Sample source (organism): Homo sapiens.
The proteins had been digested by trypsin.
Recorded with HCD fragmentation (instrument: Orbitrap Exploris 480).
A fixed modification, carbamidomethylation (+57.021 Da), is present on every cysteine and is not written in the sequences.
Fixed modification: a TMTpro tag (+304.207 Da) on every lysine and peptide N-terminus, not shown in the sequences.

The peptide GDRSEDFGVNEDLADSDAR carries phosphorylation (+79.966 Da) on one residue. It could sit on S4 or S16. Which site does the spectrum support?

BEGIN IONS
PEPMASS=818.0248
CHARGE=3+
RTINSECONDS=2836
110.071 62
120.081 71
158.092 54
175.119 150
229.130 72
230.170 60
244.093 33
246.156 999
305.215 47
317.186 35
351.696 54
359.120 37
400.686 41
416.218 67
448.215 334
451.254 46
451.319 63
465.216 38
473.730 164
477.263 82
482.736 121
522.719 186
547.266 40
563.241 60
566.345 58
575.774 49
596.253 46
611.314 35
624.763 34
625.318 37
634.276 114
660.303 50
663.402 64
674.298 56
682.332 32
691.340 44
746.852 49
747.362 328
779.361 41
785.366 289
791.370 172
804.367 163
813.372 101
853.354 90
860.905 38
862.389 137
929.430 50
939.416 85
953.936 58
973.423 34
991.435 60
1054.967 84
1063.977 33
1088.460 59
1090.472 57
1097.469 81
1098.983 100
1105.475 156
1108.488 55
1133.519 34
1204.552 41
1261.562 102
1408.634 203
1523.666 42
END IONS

Position of the modification: S4. Written out: GDRS(ph)EDFGVNEDLADSDAR. y4 at 448.215, y7 at 747.362 and y13 at 1408.634 will fit S4 but will not fit S16.

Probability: 99%
Peak assignments:
| m/z | ion |
|---|---|
| 175.119 | y1 |
| 246.156 | y2 |
| 448.215 | y4 |
| 563.241 | y5 |
| 634.276 | y6 |
| 747.362 | y7 |
| 862.389 | y8 |
| 991.435 | y9 |
| 1105.475 | y10 |
| 1204.552 | y11 |
| 1261.562 | y12 |
| 1408.634 | y13 |
| 1523.666 | y14 |
| 477.263 | b2 |
| 317.186 | b3^2 |
| 400.686 | b4^2 |
| 522.719 | b6^2 |
| 596.253 | b7^2 |
| 624.763 | b8^2 |
| 674.298 | b9^2 |
| 853.354 | b12^2 |
| 158.092 | y1-17 |
| 229.130 | y2-17 |
| 973.423 | y9-18 |
| 939.416 | y17-98^2 |
| 351.696 | b4-98^2 |
| 416.218 | b5-98^2 |
| 473.730 | b6-98^2 |
| 547.266 | b7-98^2 |
| 575.774 | b8-98^2 |
| 682.332 | b10-98^2 |
| 746.852 | b11-98^2 |
| 804.367 | b12-98^2 |
| 860.905 | b13-98^2 |
| 953.936 | b15-98^2 |
| 1054.967 | b17-98^2 |
| 785.366 | parent-98^3 |
| 244.093 | int. NE |
| 359.120 | int. NED |
| 120.081 | imm F |
| 305.215 | tag ion |